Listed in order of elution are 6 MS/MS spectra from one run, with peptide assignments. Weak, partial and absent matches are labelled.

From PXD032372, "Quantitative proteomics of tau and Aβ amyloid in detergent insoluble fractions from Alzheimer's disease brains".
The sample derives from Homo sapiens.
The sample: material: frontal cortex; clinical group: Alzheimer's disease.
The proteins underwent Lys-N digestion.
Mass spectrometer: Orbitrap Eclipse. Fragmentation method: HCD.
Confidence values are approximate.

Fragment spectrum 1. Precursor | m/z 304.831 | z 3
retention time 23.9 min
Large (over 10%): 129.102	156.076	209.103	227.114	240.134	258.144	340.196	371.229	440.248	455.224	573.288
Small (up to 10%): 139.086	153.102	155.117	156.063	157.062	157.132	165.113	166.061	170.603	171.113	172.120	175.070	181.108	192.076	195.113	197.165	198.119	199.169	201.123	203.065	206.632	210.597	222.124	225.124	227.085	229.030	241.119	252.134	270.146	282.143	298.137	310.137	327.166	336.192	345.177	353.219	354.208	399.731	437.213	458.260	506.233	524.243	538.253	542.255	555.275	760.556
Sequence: KELSDIAH (99%)
Explained intensity: 74%; Organism: Homo sapiens
Ion assignments: 156.08 is y1; 227.11 is y2; 240.13 is b2-H2O; 371.23 is b3; 209.10 is y2-H2O; 340.20 is y3; 440.25 is b4-H2O; 258.14 is b2; 455.22 is y4; 573.29 is b5; 353.22 is b3-H2O; 201.12 is int LS; 241.12 is b2-NH3; 458.26 is b4; 437.21 is y4-H2O; 555.28 is b5-H2O; 170.60 is y3++; 542.26 is y5; 203.07 is int SD; 524.24 is y5-H2O; 175.07 is int SD-CO

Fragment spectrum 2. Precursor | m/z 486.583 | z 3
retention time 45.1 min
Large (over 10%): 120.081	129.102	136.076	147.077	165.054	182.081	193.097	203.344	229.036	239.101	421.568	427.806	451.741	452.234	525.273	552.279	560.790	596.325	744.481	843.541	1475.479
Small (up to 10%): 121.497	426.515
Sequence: KSRVTQSN(+0.98)FAVGY (60%); or KSRVTQ(+0.98)SNFAVGY (25%)
Organism: Homo sapiens
Ion assignments (first sequence): 136.08 is immonium Y; 182.08 is y1; 239.10 is y2; 120.08 is immonium F; 560.79 is b10++; 451.74 is b8++; 525.27 is b9++; 552.28 is b10-NH3++

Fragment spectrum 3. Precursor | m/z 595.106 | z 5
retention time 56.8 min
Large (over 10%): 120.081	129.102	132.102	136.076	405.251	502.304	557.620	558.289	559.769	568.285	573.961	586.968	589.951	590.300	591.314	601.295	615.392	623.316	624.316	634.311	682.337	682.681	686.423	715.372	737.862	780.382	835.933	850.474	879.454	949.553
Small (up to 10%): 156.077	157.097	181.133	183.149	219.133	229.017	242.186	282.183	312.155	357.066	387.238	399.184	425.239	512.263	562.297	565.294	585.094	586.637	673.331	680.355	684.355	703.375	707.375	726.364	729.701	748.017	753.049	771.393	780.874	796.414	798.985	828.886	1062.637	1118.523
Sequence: KLYPIAN(+0.98)GNNQSPVDIKTSETKHDTSL (55%); or KLYPIANGNN(+0.98)QSPVDIKTSETKHDTSL (15%); or KLYPIANGN(+0.98)NQSPVDIKTSETKHDTSL (15%)
Organism: Homo sapiens
Ion assignments (first sequence): 502.30 is b4; 615.39 is b5; 835.93 is y15++; 557.62 is y15+++; 405.25 is b3; 879.45 is y16++; 586.97 is y16+++ 13C; 136.08 is immonium Y; 686.42 is b6; 737.86 is y13++; 132.10 is y1; 559.77 is y10++; 242.19 is b2; 680.36 is y12++; 586.64 is y16+++; 219.13 is y2; 387.24 is b3-H2O; 1118.52 is y10; 312.16 is int PVD; 282.18 is int PIA; 425.24 is int PVDI; 399.18 is int SPVD

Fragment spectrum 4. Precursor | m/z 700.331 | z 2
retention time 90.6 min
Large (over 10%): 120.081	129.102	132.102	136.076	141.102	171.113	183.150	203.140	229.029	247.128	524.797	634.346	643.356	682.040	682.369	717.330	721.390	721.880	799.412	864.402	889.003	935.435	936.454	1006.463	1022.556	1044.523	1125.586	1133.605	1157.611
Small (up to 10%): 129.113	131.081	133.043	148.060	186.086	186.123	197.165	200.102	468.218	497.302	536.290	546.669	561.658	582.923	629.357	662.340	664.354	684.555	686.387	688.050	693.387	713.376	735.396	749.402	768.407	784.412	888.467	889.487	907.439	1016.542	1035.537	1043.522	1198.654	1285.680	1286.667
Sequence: KAVMDD(+57.02)FAAFVE (25%); or KAVMD(+57.02)DFAAFVE (20%); or KAVM(+57.02)DDFAAFVE (15%); or K(+57.02)AVMDDFAAFVE (5%)
Ion assignments (first sequence): 120.08 is immonium F; 1006.46 is b9; 935.44 is b8; 247.13 is y2; 864.40 is b7; 717.33 is b6; 907.44 is a8; 468.22 is b8++; 148.06 is y1

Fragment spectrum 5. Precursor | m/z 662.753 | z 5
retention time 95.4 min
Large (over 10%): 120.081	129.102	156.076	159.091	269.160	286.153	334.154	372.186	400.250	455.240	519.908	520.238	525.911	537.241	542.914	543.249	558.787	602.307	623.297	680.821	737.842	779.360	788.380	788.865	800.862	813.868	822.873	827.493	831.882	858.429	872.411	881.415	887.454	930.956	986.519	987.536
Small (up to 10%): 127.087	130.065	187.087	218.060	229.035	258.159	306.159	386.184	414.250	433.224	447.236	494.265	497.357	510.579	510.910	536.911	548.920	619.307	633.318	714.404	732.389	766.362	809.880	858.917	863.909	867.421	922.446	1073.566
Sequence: KNRSSAVDPEPQVKLEDVLPLAFTRLC(+57.02)EP picked at isotope +1 (45%); or KM(+15.99)YKAC(+57.02)LKYPEWKQKHLPHFKPWLH (10%)
Ion assignments (first sequence): 602.31 is y10++; 120.08 is immonium F; 858.43 is b8; 922.45 is y7

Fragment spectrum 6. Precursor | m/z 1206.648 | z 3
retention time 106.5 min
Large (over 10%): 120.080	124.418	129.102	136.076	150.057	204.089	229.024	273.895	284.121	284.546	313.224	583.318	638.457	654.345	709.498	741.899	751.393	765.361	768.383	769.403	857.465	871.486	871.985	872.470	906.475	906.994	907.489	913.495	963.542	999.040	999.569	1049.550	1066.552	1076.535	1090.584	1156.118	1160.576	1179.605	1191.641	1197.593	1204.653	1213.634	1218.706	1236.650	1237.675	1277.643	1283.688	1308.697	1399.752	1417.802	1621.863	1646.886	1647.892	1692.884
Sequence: KSLEDALRQTASVTLQAIAAQN(+0.98)AAVQAVNAHSNIL (60%); or KSLEDALRQTASVTLQAIAAQ(+0.98)NAAVQAVNAHSNIL (20%)
Organism: Homo sapiens
Ion assignments (first sequence): 907.49 is b17++ 13C; 906.99 is b17++; 871.99 is b16++ 13C; 583.32 is y5; 1692.88 is y17; 963.54 is b18++; 1621.86 is b32-NH3++; 1191.64 is b23++; 871.49 is b16++; 1236.65 is y12; 1049.55 is y10-NH3; 1156.12 is b22++; 1399.75 is b13; 1213.63 is b11; 999.04 is b19++; 1066.55 is y10; 741.90 is b14-H2O++; 913.50 is b8; 654.35 is y6